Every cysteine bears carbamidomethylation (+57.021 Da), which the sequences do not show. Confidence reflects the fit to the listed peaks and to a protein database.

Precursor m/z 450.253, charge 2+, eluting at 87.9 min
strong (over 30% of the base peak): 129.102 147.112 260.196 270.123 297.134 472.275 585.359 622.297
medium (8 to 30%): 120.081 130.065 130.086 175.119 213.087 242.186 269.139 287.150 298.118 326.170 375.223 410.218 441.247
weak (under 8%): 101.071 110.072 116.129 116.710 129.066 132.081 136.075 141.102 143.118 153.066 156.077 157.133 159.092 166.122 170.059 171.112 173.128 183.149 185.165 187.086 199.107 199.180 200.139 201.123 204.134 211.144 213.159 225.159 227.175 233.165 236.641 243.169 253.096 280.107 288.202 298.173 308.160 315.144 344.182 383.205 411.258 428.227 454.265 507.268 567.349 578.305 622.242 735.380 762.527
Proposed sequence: QWLPDLK
Match probability: 0.99
Elemental formula: C43H66N10O11
Share of listed intensity explained: 76%
Bond coverage: 5 of 6
Order taken from the database: Q1-W2
Fragment assignments: 147.112 = y1 +K; 260.196 = y2 +L; 375.223 = y3 +D; 472.275 = y4 +P; 236.641 = y4++; 585.359 = y5 +L; 315.144 = b2 +QW; 428.227 = b3 +L; 129.102 = y1-H2O; 130.086 = y1-NH3; 242.186 = y2-H2O; 243.169 = y2-NH3; 454.265 = y4-H2O; 567.349 = y5-H2O; 297.134 = b2-H2O; 298.118 = b2-NH3; 410.218 = b3-H2O; 507.268 = b4-H2O; 622.297 = b5-H2O; 735.380 = b6-H2O; 101.071 = a1; 287.150 = a2; 441.247 = p-H2O++; 183.149 = internal LP-CO; 211.144 = internal LP; 213.087 = internal PD; 326.170 = internal LPD; 159.092 = immonium W

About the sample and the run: Protease: trypsin. Which instrument? Q Exactive HF.